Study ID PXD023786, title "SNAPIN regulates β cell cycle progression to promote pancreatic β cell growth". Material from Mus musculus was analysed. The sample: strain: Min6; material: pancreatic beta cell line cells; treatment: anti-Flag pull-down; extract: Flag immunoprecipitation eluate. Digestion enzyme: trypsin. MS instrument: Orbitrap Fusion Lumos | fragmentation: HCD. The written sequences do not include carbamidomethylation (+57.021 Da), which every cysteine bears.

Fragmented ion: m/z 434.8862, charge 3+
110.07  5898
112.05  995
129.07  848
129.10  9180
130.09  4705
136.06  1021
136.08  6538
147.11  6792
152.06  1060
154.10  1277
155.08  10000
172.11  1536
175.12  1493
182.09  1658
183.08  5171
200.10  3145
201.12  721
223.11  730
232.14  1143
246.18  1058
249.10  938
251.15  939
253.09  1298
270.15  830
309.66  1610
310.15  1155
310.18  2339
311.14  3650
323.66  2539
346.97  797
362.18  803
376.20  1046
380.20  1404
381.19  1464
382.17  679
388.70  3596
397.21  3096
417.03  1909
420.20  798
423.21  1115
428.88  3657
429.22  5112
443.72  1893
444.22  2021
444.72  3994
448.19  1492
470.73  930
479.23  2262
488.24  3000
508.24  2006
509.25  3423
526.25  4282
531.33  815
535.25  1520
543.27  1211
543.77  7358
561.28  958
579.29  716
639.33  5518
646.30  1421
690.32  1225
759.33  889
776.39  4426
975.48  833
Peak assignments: 110.07 = immonium H | 129.10 = y1-H2O | 130.09 = y1-NH3 | 136.08 = immonium Y | 147.11 = y1 | 172.11 = a2 | 182.09 = b2-H2O | 183.08 = b2-NH3 | 200.10 = b2 | 251.15 = int. HL | 310.15 = b3-H2O | 310.18 = y2 | 311.14 = b3-NH3 | 323.66 = b6-H2O^2 | 380.20 = b7-H2O^2 | 381.19 = b4-H2O | 382.17 = b4-NH3 | 388.70 = y6^2 | 397.21 = y3 | 428.88 = precursor-H2O^3 | 429.22 = precursor-H2O^3 M+1 | 443.72 = y7-H2O^2 | 444.22 = y7-NH3^2 | 444.72 = b8-H2O^2 | 488.24 = y8^2 | 508.24 = y4-H2O | 509.25 = b5-H2O | 526.25 = y4 | 543.27 = y9-H2O^2 | 543.77 = y9-NH3^2 | 579.29 = y10-NH3^2 | 639.33 = y5 | 646.30 = b6-H2O | 776.39 = y6 | 975.48 = y8
Leading candidate: QAQAQHLESYK (99%)
Chemical formula: C56H87N17O19; Precursor mass error: +0.3 ppm; From protein: Dysbindin (Dtnbp1, Q91WZ8); Position in protein: 149-159; Protein's organism: Mus musculus; Precursor neutral mass: 1301.637 Da